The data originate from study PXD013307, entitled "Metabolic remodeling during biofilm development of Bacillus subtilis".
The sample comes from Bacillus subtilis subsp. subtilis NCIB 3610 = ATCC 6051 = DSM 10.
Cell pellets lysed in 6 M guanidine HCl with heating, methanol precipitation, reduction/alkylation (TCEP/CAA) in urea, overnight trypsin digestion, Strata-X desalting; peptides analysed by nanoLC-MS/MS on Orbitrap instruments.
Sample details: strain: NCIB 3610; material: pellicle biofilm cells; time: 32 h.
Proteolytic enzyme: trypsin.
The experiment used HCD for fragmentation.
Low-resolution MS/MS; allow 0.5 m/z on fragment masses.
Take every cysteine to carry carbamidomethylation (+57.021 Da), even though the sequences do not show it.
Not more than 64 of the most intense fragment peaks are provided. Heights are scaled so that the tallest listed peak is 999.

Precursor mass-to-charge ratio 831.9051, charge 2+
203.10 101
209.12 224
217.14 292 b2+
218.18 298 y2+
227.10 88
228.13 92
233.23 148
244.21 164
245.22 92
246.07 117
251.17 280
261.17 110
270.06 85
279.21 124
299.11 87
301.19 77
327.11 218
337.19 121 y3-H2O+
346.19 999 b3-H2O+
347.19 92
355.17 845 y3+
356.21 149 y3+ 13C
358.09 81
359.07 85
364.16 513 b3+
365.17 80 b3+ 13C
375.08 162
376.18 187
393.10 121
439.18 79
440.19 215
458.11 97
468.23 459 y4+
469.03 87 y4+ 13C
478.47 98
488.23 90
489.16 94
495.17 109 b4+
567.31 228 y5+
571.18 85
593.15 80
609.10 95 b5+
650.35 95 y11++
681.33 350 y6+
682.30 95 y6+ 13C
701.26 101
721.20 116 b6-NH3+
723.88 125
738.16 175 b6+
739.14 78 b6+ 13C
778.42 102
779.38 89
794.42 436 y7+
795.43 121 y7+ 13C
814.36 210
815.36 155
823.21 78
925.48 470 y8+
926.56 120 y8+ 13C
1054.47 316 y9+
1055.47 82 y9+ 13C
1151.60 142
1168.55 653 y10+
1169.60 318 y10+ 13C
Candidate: DTFMNEMLNVIHAK, 99%
Modified residues: none | Formula: C72H115N19O22S2 | Monoisotopic mass: 1661.7905 Da | Matched intensity: 63% | Cleavages seen: 11 of 13 | Organism: Bacillus subtilis